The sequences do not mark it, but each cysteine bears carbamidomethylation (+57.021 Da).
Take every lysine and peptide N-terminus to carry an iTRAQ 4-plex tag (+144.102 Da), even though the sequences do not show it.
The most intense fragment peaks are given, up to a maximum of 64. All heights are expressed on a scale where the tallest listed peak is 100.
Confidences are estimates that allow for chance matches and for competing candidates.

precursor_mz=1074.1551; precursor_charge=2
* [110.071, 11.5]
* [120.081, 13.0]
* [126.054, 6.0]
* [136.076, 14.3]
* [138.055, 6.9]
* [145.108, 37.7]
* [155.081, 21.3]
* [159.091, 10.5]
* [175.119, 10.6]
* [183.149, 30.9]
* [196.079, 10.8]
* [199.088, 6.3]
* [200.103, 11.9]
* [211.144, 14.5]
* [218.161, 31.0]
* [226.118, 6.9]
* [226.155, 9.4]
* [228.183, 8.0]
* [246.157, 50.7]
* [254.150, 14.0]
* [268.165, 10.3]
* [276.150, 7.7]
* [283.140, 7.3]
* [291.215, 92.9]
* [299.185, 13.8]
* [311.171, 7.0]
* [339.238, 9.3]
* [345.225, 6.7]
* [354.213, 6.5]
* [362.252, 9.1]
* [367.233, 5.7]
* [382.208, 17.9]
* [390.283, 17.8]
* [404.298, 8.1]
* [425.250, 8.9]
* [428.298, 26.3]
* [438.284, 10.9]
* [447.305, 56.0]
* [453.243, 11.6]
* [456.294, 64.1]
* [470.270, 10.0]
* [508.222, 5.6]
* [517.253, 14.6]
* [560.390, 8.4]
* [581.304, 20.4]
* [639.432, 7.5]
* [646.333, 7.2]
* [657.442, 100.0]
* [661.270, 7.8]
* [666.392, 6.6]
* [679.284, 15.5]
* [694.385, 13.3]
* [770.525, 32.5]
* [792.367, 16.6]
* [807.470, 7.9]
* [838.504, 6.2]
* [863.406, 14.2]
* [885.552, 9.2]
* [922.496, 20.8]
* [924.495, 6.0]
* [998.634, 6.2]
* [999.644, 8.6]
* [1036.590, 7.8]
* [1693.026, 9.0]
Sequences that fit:
  TPIPGVGAAQLLDLPLGVK (prob. 99%)
Calculated monoisotopic mass: 2146.2969 Da; Precursor mass error: -0.6 ppm; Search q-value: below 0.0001; Source protein: Fibrous sheath-interacting protein 2 (Fsip2, A2ARZ3); Precursor neutral mass: 2146.296 Da; Order taken from the database: P2-I3, P4-Q10
Annotated peaks: 657.442 [y5] | 291.215 [y1] | 456.294 [b3] | 447.305 [y3] | 246.157 [b1] | 145.108 [intact tag] | 770.525 [y6] | 218.161 [a1] | 183.149 [PI-CO internal] | 428.298 [a3] | 155.081 [PG internal] | 382.208 [PGVGA internal] | 390.283 [y2] | 211.144 [PI internal] | 254.150 [PGV internal] | 200.103 [AQ internal] | 453.243 [PGVGAA internal] | 438.284 [b3-H2O] | 268.165 [IPG internal] | 885.552 [y7] | 560.390 [y4] | 1036.590 [b10] | 311.171 [PGVG internal] | 998.634 [y8] | 367.233 [IPGV internal]

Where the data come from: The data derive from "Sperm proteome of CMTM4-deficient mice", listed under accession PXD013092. Sample origin: Mus musculus. Sample details: material: sperm; itraq mix: Cmtm4 knockout and wild type. Proteins were proteolysed with trypsin. Recorded on Q Exactive.